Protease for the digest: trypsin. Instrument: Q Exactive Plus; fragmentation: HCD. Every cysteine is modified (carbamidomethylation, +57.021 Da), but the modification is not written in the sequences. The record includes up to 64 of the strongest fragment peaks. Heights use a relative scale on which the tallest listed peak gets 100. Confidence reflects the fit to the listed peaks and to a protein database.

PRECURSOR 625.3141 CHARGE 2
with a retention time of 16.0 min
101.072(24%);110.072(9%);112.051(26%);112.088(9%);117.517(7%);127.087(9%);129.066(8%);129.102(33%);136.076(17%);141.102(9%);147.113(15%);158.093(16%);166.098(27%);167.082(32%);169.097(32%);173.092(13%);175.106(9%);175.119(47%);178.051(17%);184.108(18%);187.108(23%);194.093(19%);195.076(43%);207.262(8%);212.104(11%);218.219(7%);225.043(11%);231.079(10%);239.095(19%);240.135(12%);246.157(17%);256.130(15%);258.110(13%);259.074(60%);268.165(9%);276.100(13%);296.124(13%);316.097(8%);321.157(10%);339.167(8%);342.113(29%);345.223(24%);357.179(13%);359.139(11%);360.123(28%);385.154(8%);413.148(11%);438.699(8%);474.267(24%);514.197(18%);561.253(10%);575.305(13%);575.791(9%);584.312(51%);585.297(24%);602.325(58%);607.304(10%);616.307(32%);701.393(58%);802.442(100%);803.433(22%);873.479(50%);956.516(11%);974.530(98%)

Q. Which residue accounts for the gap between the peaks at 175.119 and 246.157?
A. They sit 71.038 apart, and that matches alanine (A) (residue mass 71.037).

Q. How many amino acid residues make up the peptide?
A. Its length is 11 residues.

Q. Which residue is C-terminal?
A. Arginine, R.

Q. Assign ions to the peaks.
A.
175.119 → y1
246.157 → y2
345.223 → y3
474.267 → y4
602.325 → y5
701.393 → y6
802.442 → y7
873.479 → y8
974.530 → y9
276.100 → b2
158.093 → y1-NH3
584.312 → y5-H2O
585.297 → y5-NH3
956.516 → y9-H2O
212.104 → b2-CH4SO
259.074 → b2-NH3
359.139 → b3-H2O
360.123 → b3-NH3
101.072 → a1
616.307 → precursor-H2O++
173.092 → internal TA
258.110 → internal QE
339.167 → internal VQE-H2O
357.179 → internal VQE
112.088 → R-NH3 immonium

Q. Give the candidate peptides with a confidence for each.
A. QM[Oxidation]TATVQEVAR
Match confidence: almost certain, 99%

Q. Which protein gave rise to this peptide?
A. Chemotaxis protein (A1356_00590, A0A291IJ76, Methylomonas koyamae), residues 349 to 359; number of other genes with the same peptide: 1.

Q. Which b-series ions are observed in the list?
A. b2.

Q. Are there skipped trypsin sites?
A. Zero.

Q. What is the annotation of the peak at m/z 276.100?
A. You are looking at b2 at m/z 276.100, which corresponds to the first 2 residues (QM), charge 1+.